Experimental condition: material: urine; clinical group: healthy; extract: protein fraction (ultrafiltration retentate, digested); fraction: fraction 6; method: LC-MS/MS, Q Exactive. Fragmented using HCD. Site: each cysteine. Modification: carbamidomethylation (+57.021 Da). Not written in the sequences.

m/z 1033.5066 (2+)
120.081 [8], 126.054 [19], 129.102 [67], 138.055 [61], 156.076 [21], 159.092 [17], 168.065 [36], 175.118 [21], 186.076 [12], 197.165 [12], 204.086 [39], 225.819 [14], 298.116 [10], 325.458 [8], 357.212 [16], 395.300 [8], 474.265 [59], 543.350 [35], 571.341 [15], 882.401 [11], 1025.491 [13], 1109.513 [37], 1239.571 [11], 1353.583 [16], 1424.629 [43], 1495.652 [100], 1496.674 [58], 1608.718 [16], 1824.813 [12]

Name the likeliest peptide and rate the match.
KIDTIAADESFTQGDLGER (99%)

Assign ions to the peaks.
m/z 175.118: y(1)
m/z 474.265: y(4)
m/z 1109.513: y(10)
m/z 1353.583: y(12)
m/z 1424.629: y(13)
m/z 1495.652: y(14)
m/z 1608.718: y(15)
m/z 1824.813: y(17)
m/z 357.212: b(3)
m/z 571.341: b(5)
m/z 543.350: a(5)
m/z 120.081: F immonium